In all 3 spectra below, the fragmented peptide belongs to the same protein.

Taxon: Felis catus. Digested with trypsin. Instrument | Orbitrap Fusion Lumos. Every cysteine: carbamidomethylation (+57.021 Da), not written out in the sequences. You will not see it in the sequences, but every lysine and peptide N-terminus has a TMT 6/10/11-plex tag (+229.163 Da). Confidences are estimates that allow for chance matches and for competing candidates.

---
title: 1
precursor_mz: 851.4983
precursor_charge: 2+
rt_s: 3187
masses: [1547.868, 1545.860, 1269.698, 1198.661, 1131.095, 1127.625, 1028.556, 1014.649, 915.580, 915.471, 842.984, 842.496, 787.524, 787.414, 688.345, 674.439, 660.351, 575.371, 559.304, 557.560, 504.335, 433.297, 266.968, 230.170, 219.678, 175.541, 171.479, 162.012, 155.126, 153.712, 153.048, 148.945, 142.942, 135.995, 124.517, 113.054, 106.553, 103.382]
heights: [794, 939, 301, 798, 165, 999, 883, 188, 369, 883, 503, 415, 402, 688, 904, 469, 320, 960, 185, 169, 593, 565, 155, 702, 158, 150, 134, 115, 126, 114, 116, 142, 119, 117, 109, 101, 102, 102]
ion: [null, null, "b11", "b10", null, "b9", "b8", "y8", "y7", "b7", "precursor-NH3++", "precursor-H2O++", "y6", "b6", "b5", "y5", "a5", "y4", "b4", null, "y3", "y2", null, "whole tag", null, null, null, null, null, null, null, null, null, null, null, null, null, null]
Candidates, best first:
1. GGSQEVQLVAAGK (prob. 0.99)

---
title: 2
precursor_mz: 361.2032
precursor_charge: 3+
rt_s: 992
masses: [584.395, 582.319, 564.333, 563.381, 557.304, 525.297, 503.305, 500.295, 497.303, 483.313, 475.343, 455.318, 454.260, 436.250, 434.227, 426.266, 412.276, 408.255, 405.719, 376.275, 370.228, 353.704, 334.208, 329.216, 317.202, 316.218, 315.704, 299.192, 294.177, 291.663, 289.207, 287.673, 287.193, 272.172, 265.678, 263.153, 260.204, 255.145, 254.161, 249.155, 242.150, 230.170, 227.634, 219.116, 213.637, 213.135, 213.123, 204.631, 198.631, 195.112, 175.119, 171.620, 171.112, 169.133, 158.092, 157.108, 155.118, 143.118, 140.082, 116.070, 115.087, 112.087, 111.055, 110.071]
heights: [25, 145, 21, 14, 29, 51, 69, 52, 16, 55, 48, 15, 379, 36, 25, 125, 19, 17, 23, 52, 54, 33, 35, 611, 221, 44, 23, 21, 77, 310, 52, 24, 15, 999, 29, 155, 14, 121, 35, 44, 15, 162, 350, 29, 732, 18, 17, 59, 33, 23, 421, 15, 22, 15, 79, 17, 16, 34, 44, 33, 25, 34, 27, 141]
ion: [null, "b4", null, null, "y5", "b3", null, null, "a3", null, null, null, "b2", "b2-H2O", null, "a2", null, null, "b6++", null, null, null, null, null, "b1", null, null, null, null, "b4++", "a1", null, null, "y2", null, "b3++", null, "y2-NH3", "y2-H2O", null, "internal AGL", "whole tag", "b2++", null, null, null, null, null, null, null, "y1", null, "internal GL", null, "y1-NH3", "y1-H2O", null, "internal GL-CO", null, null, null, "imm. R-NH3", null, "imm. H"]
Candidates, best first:
1. SHAGLDPR (prob. 0.99)

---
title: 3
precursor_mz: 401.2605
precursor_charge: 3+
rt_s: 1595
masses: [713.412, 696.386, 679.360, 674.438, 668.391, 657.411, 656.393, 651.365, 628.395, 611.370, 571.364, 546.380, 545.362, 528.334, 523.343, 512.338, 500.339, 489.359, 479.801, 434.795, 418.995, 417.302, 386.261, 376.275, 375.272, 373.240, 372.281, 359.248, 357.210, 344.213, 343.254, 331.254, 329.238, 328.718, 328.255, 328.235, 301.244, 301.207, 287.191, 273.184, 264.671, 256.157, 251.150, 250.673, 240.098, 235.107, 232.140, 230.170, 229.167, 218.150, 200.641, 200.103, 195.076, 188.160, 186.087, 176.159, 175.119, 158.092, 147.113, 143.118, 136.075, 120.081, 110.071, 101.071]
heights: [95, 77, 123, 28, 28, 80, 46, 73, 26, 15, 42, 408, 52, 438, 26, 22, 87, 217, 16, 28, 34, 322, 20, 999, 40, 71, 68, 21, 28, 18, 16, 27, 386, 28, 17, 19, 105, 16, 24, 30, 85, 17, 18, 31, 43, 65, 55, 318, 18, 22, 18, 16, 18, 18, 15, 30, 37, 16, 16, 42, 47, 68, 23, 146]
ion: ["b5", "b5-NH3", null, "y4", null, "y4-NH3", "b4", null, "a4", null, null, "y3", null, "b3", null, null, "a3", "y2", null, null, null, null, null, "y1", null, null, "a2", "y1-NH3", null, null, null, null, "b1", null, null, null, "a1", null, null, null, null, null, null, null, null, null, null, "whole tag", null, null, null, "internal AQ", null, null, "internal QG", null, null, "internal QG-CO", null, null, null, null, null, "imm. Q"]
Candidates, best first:
1. VAQQGLK (prob. 0.98)

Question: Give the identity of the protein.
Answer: Fatty acid synthase (FASN, A0ABI7YDG3).